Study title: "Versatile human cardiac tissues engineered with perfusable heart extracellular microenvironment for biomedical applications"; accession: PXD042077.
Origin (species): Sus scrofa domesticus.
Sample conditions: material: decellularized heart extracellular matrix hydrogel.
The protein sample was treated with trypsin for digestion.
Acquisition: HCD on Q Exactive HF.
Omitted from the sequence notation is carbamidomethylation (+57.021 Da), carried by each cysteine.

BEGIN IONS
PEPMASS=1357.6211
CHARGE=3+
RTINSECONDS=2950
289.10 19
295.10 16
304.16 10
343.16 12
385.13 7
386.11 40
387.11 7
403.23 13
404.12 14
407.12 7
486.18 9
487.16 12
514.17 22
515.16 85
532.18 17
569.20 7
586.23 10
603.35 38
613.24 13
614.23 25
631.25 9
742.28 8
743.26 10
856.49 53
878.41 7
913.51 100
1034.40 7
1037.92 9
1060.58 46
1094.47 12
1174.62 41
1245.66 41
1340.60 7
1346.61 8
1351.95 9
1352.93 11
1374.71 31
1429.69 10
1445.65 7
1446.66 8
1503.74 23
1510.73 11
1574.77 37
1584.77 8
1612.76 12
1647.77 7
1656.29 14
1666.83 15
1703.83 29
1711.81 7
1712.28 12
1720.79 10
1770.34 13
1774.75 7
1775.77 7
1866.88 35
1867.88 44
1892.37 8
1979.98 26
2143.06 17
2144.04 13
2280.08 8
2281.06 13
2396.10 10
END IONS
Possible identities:
1. QCNEVESGFYFTTLDHYIYEAEEANFGPGVSIVER (prob. 99%)
Calculated monoisotopic mass: 4069.8316 Da
Error: +2.4 ppm
Explained intensity: 79%
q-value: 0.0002
Observed mass: 4069.841 Da
Order not fixed by the main ion series: Q1-C2, N3-E4, G8-F9, Y10-Y17, P28-V30, S31-I32, E34-R35
Assignments: [(289.10, "b2"), (304.16, "y2"), (343.16, "internal-NEV"), (385.13, "b3-H2O"), (386.11, "b3-NH3"), (403.23, "y3"), (404.12, "internal-CNE"), (514.17, "b4-H2O"), (515.16, "b4-NH3"), (532.18, "b4"), (603.35, "y5"), (613.24, "b5-H2O"), (614.23, "b5-NH3"), (631.25, "b5"), (742.28, "b6-H2O"), (856.49, "y8"), (913.51, "y9"), (1034.40, "b9-NH3"), (1037.92, "b17-NH3²⁺"), (1060.58, "y10"), (1094.47, "b18-NH3²⁺"), (1174.62, "y11"), (1245.66, "y12"), (1351.95, "p-NH3³⁺"), (1374.71, "y13"), (1503.74, "y14"), (1510.73, "y26²⁺"), (1574.77, "y15"), (1612.76, "y28²⁺"), (1647.77, "y29-NH3²⁺"), (1656.29, "y29²⁺"), (1703.83, "y16"), (1711.81, "y30-H2O²⁺"), (1712.28, "y30-NH3²⁺"), (1770.34, "y31²⁺"), (1866.88, "y17"), (1867.88, "y17 isotope"), (1979.98, "y18")]